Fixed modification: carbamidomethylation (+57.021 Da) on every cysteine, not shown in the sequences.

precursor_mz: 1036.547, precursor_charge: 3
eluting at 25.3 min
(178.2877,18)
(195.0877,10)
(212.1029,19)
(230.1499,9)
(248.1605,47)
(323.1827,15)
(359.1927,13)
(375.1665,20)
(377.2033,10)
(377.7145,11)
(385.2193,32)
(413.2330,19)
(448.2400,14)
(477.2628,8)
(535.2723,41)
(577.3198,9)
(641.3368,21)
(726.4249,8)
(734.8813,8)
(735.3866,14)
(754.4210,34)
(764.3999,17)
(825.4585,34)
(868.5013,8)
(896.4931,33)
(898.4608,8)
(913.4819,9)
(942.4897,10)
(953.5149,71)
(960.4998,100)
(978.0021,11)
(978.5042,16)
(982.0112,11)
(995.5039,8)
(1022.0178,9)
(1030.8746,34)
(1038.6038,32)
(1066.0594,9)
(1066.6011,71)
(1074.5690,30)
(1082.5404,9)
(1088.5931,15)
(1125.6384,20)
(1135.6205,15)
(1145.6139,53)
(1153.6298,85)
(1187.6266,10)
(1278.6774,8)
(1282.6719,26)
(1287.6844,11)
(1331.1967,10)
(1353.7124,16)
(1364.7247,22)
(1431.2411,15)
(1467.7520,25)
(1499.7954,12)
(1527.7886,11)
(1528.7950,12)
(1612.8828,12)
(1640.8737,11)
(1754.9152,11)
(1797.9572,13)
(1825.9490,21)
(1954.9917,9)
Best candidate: RLDNAALAAGISPNYINAHGKPQSISAETK (confidence 0.99)
Formula: C134H219N41O44
Theoretical neutral mass: 3106.6160 Da
Matched intensity: 92%
Cleavages seen: 21 of 29
Organism: Escherichia coli
Precursor neutral mass: 3106.619 Da
Order not fixed by the main ion series: R1-D3, N4-A6, P13-N14, P22-Q23, S24-I25, T29-K30
Peak labels: y9 960.4998; b12 1153.6298; b10 953.5149; b11 1066.6011; y11 1145.6139; y2 248.1605; y5 535.2723; b8 825.4585; b7 754.4210; p-17(3+) 1030.8746; b9 896.4931; b3 385.2193; a11 1038.6038; b21(2+) 1074.5690; y12 1282.6719; y14 1467.7520; b14 1364.7247; b6 641.3368; b18 1825.9490; PNY internal 375.1665; a12 1125.6384; PN internal 212.1029; b8(2+) 413.2330; b15(2+) 764.3999; y18(2+) 13C 978.5042; y13 1353.7124; y10 1088.5931; HGK internal 323.1827; b12-18 1135.6205; y7 735.3866; y4 448.2400; a18 1797.9572; y3-18 359.1927; a15 1499.7954; a16 1612.8828; b15 13C 1528.7950; y18(2+) 978.0021; b17 1754.9152; b16 1640.8737; b15 1527.7886; b7(2+) 377.7145; b19(2+) 982.0112; y9-18 942.4897; HG internal 195.0877; y3 377.2033; b12(2+) 577.3198; b21-17(2+) 1066.0594; y18 1954.9917; b18(2+) 913.4819; y2-18 230.1499; a7 726.4249; b25-17(2+) 1278.6774; a9 868.5013; b10(2+) 477.2628

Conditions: Material from Escherichia coli was analysed. Anti-FLAG pulldown with TEV elution; sulfo-SDA crosslinking (50-1000 µM) with UV stimulation at 365 nm; LysC/trypsin digestion; Superdex peptide SEC fractionation; nanoLC on 50 cm EASY-Spray C18; Orbitrap Fusion Lumos DDA with HCD; xiSEARCH. Experimental condition: run type: fraction series; strain: K12; material: affinity pull-down eluate from cell lysate; genotype: SPA-tagged nusG; treatment: anti-FLAG pull-down, bait NusG; extract: sulfo-SDA crosslinked tryptic peptides, peptide size exclusion fraction; fraction: SEC fraction 07. Cleaved with trypsin. The instrument was Orbitrap Fusion Lumos.